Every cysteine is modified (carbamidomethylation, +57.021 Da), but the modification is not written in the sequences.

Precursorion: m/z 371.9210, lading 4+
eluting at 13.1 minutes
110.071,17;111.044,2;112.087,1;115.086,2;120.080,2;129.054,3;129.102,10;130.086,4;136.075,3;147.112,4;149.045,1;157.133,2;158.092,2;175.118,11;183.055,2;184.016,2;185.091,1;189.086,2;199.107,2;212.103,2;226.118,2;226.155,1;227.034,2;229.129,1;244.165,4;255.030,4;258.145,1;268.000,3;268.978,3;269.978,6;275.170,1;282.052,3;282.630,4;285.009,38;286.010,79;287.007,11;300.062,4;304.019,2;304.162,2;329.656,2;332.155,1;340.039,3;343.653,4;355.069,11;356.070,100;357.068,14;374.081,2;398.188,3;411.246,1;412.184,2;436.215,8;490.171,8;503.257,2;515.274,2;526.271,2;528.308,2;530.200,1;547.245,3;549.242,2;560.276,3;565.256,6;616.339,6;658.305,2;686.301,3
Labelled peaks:
  175.12 y1 +R
  436.22 y4 +SSS
  565.26 y5 +E
  530.20 b5
  686.30 b6 +R
  343.65 b6++
  412.18 b7++ +H
  158.09 y1-NH3
  332.16 y3-NH3
  547.25 y5-H2O
  658.31 a6
  110.07 imm H
  112.09 imm R-NH3
  136.08 imm Y
Candidates, best first: {"HGDGYRHPESSSR": "good"}
Elemental formula: C60H89N23O22; Theoretical neutral mass: 1483.6553 Da; Intensity explained: 15%; Backbone bonds with an ion: 6 of 12; Protein match: ATP-dependent RNA helicase DDX42 (DDX42, Q86XP3); Residues: 840-852; Species: Homo sapiens; Order not shown by the fragments: H1-Y5

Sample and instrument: The material is from Homo sapiens. Sample details: strain: HEK293T; material: cells; genotype: control vector; treatment: control (empty vector); extract: anti-Flag immunoprecipitation. Digestion enzyme: trypsin. Instrument: Orbitrap Fusion Lumos (fragmentation by HCD).